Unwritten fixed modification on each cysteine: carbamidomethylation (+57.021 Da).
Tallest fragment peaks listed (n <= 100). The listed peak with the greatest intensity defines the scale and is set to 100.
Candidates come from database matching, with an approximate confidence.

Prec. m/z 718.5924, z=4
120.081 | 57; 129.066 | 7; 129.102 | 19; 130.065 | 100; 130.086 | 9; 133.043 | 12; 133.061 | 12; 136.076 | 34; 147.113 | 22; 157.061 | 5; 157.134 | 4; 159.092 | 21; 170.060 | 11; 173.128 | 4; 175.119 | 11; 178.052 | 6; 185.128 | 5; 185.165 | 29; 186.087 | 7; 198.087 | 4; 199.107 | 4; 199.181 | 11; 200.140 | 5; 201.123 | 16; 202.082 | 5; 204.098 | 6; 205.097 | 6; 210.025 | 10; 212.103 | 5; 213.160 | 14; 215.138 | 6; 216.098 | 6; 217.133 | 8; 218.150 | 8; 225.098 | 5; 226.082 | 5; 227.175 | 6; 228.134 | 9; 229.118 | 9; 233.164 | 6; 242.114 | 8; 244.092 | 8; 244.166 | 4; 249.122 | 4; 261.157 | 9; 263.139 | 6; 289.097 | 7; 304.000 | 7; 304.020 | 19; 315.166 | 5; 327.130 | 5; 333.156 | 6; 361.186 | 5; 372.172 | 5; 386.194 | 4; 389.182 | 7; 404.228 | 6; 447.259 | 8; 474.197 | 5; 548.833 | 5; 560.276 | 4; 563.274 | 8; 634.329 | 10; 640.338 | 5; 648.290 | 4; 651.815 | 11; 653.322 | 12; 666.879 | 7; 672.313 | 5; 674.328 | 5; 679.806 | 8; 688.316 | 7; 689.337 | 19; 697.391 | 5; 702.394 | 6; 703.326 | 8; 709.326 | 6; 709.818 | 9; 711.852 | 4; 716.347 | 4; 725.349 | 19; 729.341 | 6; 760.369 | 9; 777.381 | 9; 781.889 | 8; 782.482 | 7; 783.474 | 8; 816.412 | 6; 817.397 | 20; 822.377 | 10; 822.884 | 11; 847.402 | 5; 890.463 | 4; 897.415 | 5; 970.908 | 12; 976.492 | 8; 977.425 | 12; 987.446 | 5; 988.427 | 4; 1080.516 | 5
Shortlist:
#1 SGPFGQVFRPDNFIFGQCGAGNNWAK | 99%
Elemental formula: C130H183N37O36S | Share of listed intensity explained: 35% | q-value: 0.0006 | Taxon: Homo sapiens
Interpreted peaks: 147.11 [y1], 218.15 [y2], 404.23 [y3], 689.34 [y6], 760.37 [y7], 817.40 [y8], 977.43 [y9], 242.11 [b3], 389.18 [b4], 976.49 [b9], 651.82 [b12^2], 725.35 [b13^2], 781.89 [b14^2], 129.10 [y1-H2O], 130.09 [y1-NH3], 200.14 [y2-H2O], 201.12 [y2-NH3], 672.31 [y6-NH3], 703.33 [y13-NH3^2], 716.35 [b13-H2O^2], 361.19 [a4], 186.09 [int(GAG)], 289.10 [int(CGA)], 327.13 [int(PDN)], 333.16 [int(FGQ)], 474.20 [int(PDNF)], 120.08 [F immonium], 133.04 [C(cam) immonium], 159.09 [W immonium]

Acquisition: This sample is of Homo sapiens origin. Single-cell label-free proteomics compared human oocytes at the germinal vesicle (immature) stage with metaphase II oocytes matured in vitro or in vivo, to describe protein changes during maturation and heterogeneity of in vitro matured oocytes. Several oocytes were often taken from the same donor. Sample conditions: material: oocyte (single cell); time: metaphase II; treatment: in vivo maturation. Protein cleavage by trypsin. Setup: Q Exactive HF, HCD.